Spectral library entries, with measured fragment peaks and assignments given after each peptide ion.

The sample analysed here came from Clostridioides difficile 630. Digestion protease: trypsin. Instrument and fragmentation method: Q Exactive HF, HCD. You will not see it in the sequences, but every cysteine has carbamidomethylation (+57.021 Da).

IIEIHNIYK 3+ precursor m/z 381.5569
102.055 7 imm E
110.072 65 imm H
119.050 4
120.081 25
129.066 4
129.102 99 y1-H2O
130.087 75 y1-NH3
136.076 78 imm Y
147.113 82 y1
175.120 7
183.113 12
197.129 19
199.181 97 a2
200.140 39 NI-CO internal
211.612 16
215.139 100 IE-CO internal
223.156 4 IH-CO internal
227.176 15 b2
228.134 12 NI internal
235.082 5
243.134 59 IE internal
251.151 23 IH internal
252.109 44 HN internal
294.183 13
305.997 4
310.176 48 y2
337.685 57 y5++
346.710 5
347.184 17
362.182 18
365.193 51 IHN internal
391.195 6 NIY internal
393.187 5
394.227 28 y6++
423.202 4
423.261 7 y3
449.742 45 y7-H2O++
472.288 32
476.225 40
478.277 21 IHNI internal
493.278 6 IEIH internal
494.236 21 EIHN internal
515.290 12 y8++
520.280 13 y4-NH3
528.259 14 HNIY internal
535.326 13
536.286 37
537.302 62 y4
538.312 6
561.315 14
562.300 5
579.332 5
585.367 7
589.310 25
607.321 41
641.348 7
649.372 15
656.357 5
657.333 4 y5-NH3
674.362 80 y5
720.405 13 b6
770.403 5
787.446 44 y6
916.486 30 y7
Confidence: 99%

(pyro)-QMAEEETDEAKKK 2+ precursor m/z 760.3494
102.055 23 imm E
120.081 7
129.103 66 y1-H2O
130.086 22 y1-NH3
147.113 42 y1
167.081 15
173.092 7 AE-CO internal
175.119 7
200.138 15 AK internal
201.087 100 AE internal
210.503 22
215.085 5 a2
241.082 13 EE-H2O internal
243.079 12 b2
257.195 20 y2-H2O
259.093 36 EE internal
275.207 35 y2
286.120 22 a3
312.120 11 AEE-H2O internal
314.118 62 b3
330.130 27 AEE internal
342.130 5
370.123 6 EEE-H2O internal
388.136 5 EEE internal
403.299 23 y3
415.161 7 a4
443.159 36 b4
474.340 26 y4
521.259 4
530.266 20 y9-H2O++
539.273 22 y9++
545.256 6
572.198 19 b5
585.367 7 y5-H2O
585.783 7
594.784 16 y10-H2O++
603.386 36 y5
603.793 14 y10++
621.302 5
632.745 5
639.315 25 y11++
659.758 5
668.268 5
673.345 8
683.242 5 b6-H2O
696.307 5
701.253 16 b6
714.278 6
718.409 27 y6
723.284 13
751.346 52 parent-H2O++
751.835 19 parent-NH3++
802.417 5 y7-NH3
819.458 70 y7
820.450 17
930.481 21 y8-H2O
931.448 15
948.502 70 y8
1059.525 20 y9-H2O
1060.507 7 y9-NH3
1077.547 63 y9
1078.535 22
1206.568 15 y10
1373.574 18 b12
Confidence: 99%

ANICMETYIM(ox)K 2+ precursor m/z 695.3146
102.056 4 imm E
110.072 4
120.081 11
129.103 30 y1-H2O
130.087 10 y1-NH3
133.043 12 imm C(cam)
136.076 51 imm Y
141.066 14
141.103 3
143.118 4
147.113 14 y1
157.097 10
158.093 4 a2
159.092 8
169.061 24 b2-NH3
171.149 32
186.087 100 b2
187.072 4
199.144 19
200.140 20 NI-CO internal
204.134 11
210.537 15
216.079 4
228.136 4 NI internal
230.150 9 y2-CH4SO
254.149 15
274.121 3 IC internal
275.172 5
282.145 5 b3-NH3
286.140 22
292.080 4 CM internal
294.149 31 y2
299.139 10
299.172 19 b3
316.200 3
343.235 5 y3-CH4SO
351.166 4
388.257 4
404.212 5
407.234 16 y3
421.121 5 CME internal
506.293 4
546.229 4 y8++
551.317 9
570.298 10 y4
607.350 8 y5-CH4SO
671.345 12 y5
680.360 4
691.325 13
736.384 9 y6-CH4SO
800.392 15 y6
861.431 30
865.435 11
867.424 22
922.460 5
931.427 27 y7
992.473 24
1027.459 26 y8-CH4SO
1028.485 14
1091.461 25 y8
1140.528 4
1191.558 5
1192.595 4
1204.556 4 y9
Confidence: 99%

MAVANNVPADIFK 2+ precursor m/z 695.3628
104.053 10 imm M
110.072 5
120.081 8 imm F
129.102 8 y1-H2O
130.069 9
130.086 7 y1-NH3
132.044 2
136.075 4
143.118 8 AV-CO internal
144.080 8
147.113 10 y1
171.113 8 AV internal
175.074 2
175.090 38 a2
186.087 6 AN internal
186.123 2
197.128 4 VP internal
201.123 6 DI-CO internal
203.064 2
203.085 67 b2
229.093 6 NN internal
229.118 4 DI internal
242.150 2 AVA internal
244.165 2
255.081 3
257.131 5
274.122 2
284.124 22 PAD internal
294.182 17 y2
300.130 7 ANN internal
302.153 31 b3
305.967 2
328.163 5 NNV internal
337.150 2
354.178 2
369.214 9
371.208 2
373.189 2 b4
382.171 2
397.208 16 PADI internal
399.198 9 VANN internal
407.268 8 y3
442.211 2
498.264 3
516.282 4
522.292 7 y4
544.275 7 PADIF internal
562.285 2
567.227 5
584.249 6 b6-NH3
672.368 6 y6-H2O
683.318 3 b7-NH3
690.382 100 y6
789.451 16 y7
903.491 8 y8
933.505 2
989.526 2
1000.507 5 y9-NH3
1017.540 19 y9
1071.547 6 y10-NH3
1088.573 22 y10
1099.536 2
1164.511 2
1187.645 4 y11
Confidence: 99%

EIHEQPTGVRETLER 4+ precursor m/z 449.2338
102.055 12 a1
110.072 34 imm H
115.087 5
120.081 6
129.066 7
129.103 30
130.086 5
136.076 47
147.113 9
171.113 9
175.119 30 y1
181.061 5
197.129 19
210.115 6
215.140 10 a2
229.094 6
249.098 5 HE-H2O internal
265.119 6
267.109 10 HE internal
278.629 12
293.114 7
304.160 11 y2
327.157 17
334.188 7
361.025 13
362.182 26 b3-H2O
363.025 21
377.157 5 HEQ-H2O internal
377.680 5
380.194 9 b3
384.200 6
384.452 8
386.193 7
386.547 8 y10+++
395.167 5 HEQ internal
417.244 6 y3
431.470 8
435.973 8
436.223 5
440.227 11
440.480 8
451.757 14 y7++
480.267 100 y8++
491.226 20 b4-H2O
508.253 20 IHEQ internal
508.780 5
511.934 5
517.336 7
518.188 7
518.289 7 y4
521.786 12 y9-H2O++
530.792 57 y9++
535.785 27
548.295 5
556.358 11
570.313 26 y10-H2O++
579.318 38 y10++
584.243 9
619.283 22 b5-H2O
637.297 8 b5
647.332 8 y5
785.418 7 y6-H2O
786.412 8 y6-NH3
809.436 6
Confidence: 98%

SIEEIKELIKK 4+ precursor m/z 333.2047
100.989 23
102.056 8 imm E
120.081 2
128.107 8
129.066 2
129.102 74 y1-H2O
130.087 13 y1-NH3
147.113 17 y1
155.118 2
167.081 2
173.129 68 a2
175.119 2
176.989 100
178.994 5
195.077 2
195.113 2
197.128 2
197.165 2
201.123 4 b2
209.989 9
213.087 4
215.140 8
225.125 1
231.097 5
240.133 1
241.082 7
242.186 9
243.135 4
243.703 1
251.191 2 y4++
254.995 20
257.197 4 y2-H2O
258.142 1
259.092 6
275.208 14 y2
291.203 1 y7+++
305.996 2
306.709 2 y5-H2O++
326.171 1
328.213 1
353.220 1 EIK-H2O internal
365.224 4
370.281 1 y3-H2O
371.228 20 EIK internal
372.177 2 IEE internal
379.761 6 y6++
388.292 6 y3
436.303 6 y7++
456.323 2
482.264 2
484.311 5 IKEL internal
491.819 5 y8-H2O++
492.312 2 y8-NH3++
501.378 5 y4
556.338 2 y9-H2O++
556.841 2 y9-H2O++ M+1
565.346 4 y9++
593.294 5
611.302 12
612.407 2 y5-H2O
630.420 10 y5
724.386 6
742.396 1
758.509 5 y6
Confidence: 99%